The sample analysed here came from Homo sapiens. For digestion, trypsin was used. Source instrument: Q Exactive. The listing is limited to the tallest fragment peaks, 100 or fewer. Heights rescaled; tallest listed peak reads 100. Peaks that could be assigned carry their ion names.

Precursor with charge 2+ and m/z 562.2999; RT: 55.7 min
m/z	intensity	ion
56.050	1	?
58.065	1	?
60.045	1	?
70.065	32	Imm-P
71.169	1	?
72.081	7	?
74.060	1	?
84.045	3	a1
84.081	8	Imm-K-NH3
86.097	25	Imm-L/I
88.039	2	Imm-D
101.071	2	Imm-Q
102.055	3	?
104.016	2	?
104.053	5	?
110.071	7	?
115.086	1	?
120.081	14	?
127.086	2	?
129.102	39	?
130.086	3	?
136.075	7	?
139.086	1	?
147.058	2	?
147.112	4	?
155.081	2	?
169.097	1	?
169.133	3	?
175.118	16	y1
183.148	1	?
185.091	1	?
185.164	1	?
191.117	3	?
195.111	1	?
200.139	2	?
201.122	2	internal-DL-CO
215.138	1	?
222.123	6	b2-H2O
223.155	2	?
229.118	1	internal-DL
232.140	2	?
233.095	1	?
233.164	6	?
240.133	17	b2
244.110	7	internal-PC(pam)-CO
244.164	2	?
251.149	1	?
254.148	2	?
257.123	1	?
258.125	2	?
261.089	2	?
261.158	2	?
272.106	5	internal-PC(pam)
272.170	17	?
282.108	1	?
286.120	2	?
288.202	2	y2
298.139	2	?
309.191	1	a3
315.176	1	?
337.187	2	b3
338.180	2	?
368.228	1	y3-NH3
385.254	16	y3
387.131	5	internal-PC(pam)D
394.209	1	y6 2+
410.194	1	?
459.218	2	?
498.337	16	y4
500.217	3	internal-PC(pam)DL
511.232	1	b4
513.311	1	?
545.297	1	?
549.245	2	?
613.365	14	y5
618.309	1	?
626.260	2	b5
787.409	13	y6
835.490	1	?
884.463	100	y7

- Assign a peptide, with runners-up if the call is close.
  (pyro)-QKPC(pam)DLPLR
ID confidence: 99%

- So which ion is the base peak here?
  m/z 884.463 is y7: the last 7 residues (PCDLPLR), charge 1+.

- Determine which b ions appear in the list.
  b2, b3, b4 and b5.

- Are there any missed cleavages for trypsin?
  None.

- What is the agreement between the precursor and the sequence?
  We calculate m/z 562.3001, so the error is -0.3 ppm.